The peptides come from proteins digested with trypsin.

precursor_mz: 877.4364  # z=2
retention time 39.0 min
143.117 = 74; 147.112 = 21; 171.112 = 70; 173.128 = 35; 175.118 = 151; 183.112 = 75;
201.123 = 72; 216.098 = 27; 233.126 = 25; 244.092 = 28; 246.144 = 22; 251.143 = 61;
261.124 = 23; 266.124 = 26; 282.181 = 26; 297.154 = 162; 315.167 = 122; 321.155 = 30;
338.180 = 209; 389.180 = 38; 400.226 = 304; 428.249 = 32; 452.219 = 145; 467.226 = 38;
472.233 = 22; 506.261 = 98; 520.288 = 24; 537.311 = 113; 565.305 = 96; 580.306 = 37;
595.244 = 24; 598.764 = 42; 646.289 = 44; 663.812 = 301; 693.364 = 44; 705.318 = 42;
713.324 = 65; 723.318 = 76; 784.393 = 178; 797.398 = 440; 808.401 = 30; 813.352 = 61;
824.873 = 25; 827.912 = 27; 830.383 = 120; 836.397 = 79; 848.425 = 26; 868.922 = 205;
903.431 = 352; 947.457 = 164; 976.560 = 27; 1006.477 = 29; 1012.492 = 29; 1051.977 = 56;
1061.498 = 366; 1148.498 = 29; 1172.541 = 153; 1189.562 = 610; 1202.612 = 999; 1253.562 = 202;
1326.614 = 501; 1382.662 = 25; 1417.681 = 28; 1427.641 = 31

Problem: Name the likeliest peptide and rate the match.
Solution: VTNLHQNYGFIEYR (prob. 0.99)

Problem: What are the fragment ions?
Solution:
- 175.12: y1
- 338.18: y2
- 467.23: y3
- 580.31: y4
- 784.39: y6
- 947.46: y7
- 1061.50: y8
- 1189.56: y9
- 1326.61: y10
- 663.81: y10(2+)
- 201.12: b2
- 315.17: b3
- 428.25: b4
- 565.31: b5
- 693.36: b6
- 321.16: y2-NH3
- 1172.54: y9-NH3
- 183.11: b2-H2O
- 297.15: b3-H2O
- 173.13: a2
- 537.31: a5
- 868.92: prec-NH3(2+)
- 216.10: internal TN
- 266.12: internal HQ